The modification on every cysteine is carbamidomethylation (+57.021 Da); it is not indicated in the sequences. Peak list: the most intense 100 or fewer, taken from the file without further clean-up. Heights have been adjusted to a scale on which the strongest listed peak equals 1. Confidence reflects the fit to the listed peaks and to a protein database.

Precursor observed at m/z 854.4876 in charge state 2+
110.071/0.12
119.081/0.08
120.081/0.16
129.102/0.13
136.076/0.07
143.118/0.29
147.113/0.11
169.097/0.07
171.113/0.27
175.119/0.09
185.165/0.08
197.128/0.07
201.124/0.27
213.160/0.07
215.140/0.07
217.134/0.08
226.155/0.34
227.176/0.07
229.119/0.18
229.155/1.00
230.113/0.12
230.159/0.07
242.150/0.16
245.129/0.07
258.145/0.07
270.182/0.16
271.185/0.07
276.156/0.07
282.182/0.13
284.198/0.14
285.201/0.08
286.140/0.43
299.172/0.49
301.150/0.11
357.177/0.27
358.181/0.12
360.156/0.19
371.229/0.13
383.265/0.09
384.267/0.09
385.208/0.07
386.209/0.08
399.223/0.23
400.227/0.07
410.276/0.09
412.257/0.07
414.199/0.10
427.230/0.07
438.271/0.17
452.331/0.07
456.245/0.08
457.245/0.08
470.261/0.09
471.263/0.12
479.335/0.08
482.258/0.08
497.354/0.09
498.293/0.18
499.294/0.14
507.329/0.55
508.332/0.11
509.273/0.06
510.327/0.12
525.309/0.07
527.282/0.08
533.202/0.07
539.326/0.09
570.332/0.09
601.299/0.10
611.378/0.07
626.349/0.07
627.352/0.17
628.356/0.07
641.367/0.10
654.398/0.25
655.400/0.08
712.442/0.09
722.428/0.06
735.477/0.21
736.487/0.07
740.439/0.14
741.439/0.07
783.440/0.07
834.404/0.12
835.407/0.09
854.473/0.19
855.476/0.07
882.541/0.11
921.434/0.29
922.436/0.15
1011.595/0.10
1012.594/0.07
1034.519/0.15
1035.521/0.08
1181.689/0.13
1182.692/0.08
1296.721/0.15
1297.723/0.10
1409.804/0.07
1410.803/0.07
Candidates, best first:
* GIQLDGIEFPKPALPL 0.99
PTMs: none
Formula: C81H130N18O22
Monoisotopic mass: 1706.9607 Da
Error: -0.0 ppm
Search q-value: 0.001
Neutral mass: 1706.961 Da
Peak annotations: 120.081: immonium F, 143.118: a2, 171.113: b2, 229.155: y2, 230.159: y2 isotope, 282.182: internal-PAL, 286.140: internal-LDG, 299.172: b3, 357.177: internal-QLD, 358.181: internal-QLD isotope, 399.223: internal-LDGI, 400.227: internal-LDGI isotope, 410.276: internal-KPAL, 412.257: b4, 414.199: internal-QLDG, 470.261: internal-IQLD, 507.329: internal-PKPAL, 508.332: internal-PKPAL isotope, 509.273: b5-H2O, 510.327: y5, 527.282: b5, 735.477: y7, 736.487: y7 isotope, 882.541: y8, 1011.595: y9, 1012.594: y9 isotope, 1181.689: y11, 1182.692: y11 isotope, 1296.721: y12, 1297.723: y12 isotope, 1409.804: y13, 1410.803: y13 isotope

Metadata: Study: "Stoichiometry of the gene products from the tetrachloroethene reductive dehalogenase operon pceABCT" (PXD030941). Origin (species): Dehalobacter restrictus. Protease for the digest: trypsin. Precursors were fragmented using HCD; instrument: Orbitrap Exploris 480.